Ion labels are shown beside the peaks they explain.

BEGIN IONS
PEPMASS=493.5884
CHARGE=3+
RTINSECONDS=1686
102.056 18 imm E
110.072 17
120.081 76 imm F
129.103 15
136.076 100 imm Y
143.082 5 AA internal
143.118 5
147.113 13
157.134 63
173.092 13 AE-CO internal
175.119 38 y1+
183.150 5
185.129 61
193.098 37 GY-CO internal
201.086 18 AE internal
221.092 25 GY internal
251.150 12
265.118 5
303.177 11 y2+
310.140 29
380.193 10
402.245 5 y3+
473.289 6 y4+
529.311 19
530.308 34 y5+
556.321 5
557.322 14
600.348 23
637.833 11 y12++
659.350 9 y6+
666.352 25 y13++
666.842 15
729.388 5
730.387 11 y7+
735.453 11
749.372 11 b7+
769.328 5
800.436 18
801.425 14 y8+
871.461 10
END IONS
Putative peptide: FGYRPGAAEGAVQR
Confidence: 99%
Lower-ranked matches: none
Modified residues: none
Calculated monoisotopic mass: 1477.7426 Da
Mass error: +0.5 ppm
Matched intensity: 56%
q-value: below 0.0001
From protein: Glyoxalase/bleomycin resistance protein/dioxygenase (Pden_0331, A1AYV1)
Location: 166-179
Precursor neutral mass: 1477.743 Da
Another precursor seems to contribute: LAAEAGLSPR [z=2] - 185.13 b2+ | 529.31 y5+ | 600.35 y6+ | 729.39 y7+ | 871.46 y9+

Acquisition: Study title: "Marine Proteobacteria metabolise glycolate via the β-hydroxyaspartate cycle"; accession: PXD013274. Species sampled: Paracoccus denitrificans PD1222. Experimental condition: strain: PD1222; material: cells; time: mid-exponential phase; extract: SDS lysate, tryptic peptides (SP3). Proteolysis: trypsin. Mass spectrometer used: Q Exactive.